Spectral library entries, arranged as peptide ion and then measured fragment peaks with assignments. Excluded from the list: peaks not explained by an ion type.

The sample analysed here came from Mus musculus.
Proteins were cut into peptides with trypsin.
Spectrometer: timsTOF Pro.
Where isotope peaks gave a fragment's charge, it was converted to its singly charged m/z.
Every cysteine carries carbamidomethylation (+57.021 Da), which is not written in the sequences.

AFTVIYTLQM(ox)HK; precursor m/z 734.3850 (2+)
mz 1467.766 intens 999 [prec]
mz 1249.657 intens 50 [y10]
mz 936.458 intens 266 [y7]
mz 872.458 intens 91 [y7-CH4SO]
mz 773.393 intens 100 [y6]
mz 725.382 intens 43 [prec-H2O++]
mz 709.395 intens 41 [y6-CH4SO]
mz 695.376 intens 22 [b6]
mz 574.808 intens 21 [y9++]
mz 559.265 intens 31 [y4]
mz 532.311 intens 22 [b5]
mz 514.302 intens 22 [b5-H2O]
mz 419.228 intens 35 [b4]
mz 401.215 intens 62 [b4-H2O]
mz 320.160 intens 64 [b3]
mz 302.147 intens 61 [b3-H2O]
Probability: 99%